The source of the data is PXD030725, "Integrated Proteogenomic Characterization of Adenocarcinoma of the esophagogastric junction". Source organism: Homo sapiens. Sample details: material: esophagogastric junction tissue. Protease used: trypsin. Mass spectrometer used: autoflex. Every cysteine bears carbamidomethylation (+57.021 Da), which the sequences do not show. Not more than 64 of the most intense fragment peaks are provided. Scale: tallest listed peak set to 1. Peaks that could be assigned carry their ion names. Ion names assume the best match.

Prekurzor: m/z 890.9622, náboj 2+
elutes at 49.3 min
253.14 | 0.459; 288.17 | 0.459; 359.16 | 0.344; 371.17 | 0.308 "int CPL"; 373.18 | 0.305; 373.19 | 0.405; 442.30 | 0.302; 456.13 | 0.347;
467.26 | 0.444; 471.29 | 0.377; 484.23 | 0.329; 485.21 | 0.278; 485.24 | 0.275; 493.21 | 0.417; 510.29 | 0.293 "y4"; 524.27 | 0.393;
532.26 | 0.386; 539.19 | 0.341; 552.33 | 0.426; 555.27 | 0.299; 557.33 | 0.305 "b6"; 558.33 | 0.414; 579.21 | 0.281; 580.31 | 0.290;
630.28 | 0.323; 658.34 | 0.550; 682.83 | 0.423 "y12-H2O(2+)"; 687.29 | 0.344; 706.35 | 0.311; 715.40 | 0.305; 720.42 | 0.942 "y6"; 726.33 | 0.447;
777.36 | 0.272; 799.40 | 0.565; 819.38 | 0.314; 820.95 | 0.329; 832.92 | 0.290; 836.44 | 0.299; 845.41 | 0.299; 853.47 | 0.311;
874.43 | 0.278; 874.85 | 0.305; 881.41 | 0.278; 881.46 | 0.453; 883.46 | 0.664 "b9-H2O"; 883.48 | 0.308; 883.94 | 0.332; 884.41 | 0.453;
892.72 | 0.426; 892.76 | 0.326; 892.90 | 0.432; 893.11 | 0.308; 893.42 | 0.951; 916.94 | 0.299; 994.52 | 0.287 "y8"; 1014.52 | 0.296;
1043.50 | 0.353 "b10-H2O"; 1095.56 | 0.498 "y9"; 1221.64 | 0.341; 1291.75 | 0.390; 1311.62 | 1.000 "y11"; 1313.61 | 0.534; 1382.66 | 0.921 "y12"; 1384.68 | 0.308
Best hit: AITIASQ[Deamidated]TNCPLYVTK (probable, 85%) / other (outside chance, 15%)
Mods: deamidation on Q7
Formula: C78H129N19O26S
Calculated mass: 1779.9077 Da
Mass error: +1.2 ppm
Backbone bonds with an ion: 7 of 15
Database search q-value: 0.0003
Neutral mass: 1779.910 Da
Residues whose order the peaks leave open: A1-I4, N9-C10, P11-L12, Y13-K16